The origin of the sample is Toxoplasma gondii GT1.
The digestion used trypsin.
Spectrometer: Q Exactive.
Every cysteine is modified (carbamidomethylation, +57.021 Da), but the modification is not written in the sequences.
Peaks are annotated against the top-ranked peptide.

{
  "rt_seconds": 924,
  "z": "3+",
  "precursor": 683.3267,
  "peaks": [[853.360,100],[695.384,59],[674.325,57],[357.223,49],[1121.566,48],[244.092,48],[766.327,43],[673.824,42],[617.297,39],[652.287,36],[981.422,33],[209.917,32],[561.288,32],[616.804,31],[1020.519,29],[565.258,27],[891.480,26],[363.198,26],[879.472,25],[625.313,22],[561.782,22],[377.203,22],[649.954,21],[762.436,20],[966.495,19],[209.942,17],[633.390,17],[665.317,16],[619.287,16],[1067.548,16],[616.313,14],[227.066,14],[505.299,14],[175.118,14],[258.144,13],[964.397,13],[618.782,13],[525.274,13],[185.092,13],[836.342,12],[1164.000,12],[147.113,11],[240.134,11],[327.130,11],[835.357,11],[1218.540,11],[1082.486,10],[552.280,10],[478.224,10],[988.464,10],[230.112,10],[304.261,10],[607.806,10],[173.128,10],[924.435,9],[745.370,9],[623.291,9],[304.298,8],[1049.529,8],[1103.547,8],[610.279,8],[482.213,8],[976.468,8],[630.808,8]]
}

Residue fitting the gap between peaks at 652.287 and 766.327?
It works out to 114.040, which fits asparagine (N) (residue mass 114.043).

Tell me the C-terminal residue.
The residue is arginine (R).

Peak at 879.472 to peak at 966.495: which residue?
The gap equals 87.023 and corresponds to serine (S), which has a residue mass of 87.032.

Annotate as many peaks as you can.
a2 173.128
y1 175.118
internal PS 185.092
internal TQ 230.112
b3 357.223
y3 363.198
y4 478.224
y9-H2O++ 482.213
b11-H2O++ 525.274
y5 565.258
y6 652.287
b7 695.384
y7 766.327
y8-H2O 835.357
y8-NH3 836.342
y8 853.360
b9 879.472
y18++ 924.435
y9-NH3 964.397
b10 966.495
y9 981.422
b11-H2O 1049.529
b11 1067.548
y10 1082.486

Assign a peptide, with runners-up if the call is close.
SLRPGPSPSSTQSNSSDTSR
Chance of being right: 0.99

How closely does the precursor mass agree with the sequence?
The error is +0.8 ppm, given a calculated m/z of 683.3262.

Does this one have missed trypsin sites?
Zero.